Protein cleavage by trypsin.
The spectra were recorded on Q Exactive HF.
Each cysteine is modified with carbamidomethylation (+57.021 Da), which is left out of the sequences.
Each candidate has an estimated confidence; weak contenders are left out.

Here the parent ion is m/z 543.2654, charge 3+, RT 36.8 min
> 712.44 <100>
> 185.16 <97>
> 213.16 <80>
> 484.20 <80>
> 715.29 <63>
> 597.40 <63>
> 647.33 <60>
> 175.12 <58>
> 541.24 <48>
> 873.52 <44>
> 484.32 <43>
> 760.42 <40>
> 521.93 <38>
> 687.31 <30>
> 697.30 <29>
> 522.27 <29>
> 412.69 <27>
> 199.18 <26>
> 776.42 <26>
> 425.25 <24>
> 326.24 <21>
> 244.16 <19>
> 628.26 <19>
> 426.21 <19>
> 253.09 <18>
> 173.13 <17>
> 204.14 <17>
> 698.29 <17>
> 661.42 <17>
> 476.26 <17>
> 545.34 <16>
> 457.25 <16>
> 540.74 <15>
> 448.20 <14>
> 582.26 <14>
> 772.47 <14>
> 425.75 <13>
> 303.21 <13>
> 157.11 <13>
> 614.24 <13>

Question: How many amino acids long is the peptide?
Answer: Residue count: 14.

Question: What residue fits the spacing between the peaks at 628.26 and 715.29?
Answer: The observed gap, 87.03, agrees with the residue mass of serine (S), 87.03.

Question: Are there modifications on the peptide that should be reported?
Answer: Affirmative: oxidation on M11.

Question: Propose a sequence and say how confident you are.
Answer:
#1 RPGDDSSHDLM[Oxidation]LLR [0.99]

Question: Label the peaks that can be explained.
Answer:
  157.11 y1-H2O
  175.12 y1
  425.25 y7-CH4SO^2+
  426.21 b4
  457.25 y7^2+
  484.20 b9^2+
  484.32 y4-CH4SO
  521.93 prec-CH4SO^3+
  540.74 b10^2+
  541.24 b5
  628.26 b6
  661.42 y5
  697.30 b7-H2O
  698.29 b7-NH3
  715.29 b7
  776.42 y6

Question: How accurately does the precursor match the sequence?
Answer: Referenced to the computed m/z of 543.2667, the error is -2.5 ppm.

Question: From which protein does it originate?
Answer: Prostate-specific antigen (KLK3, P07288), residues 112 to 125.

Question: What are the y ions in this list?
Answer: y1, y5, y6 and y7.

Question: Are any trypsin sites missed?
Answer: No missed cleavages.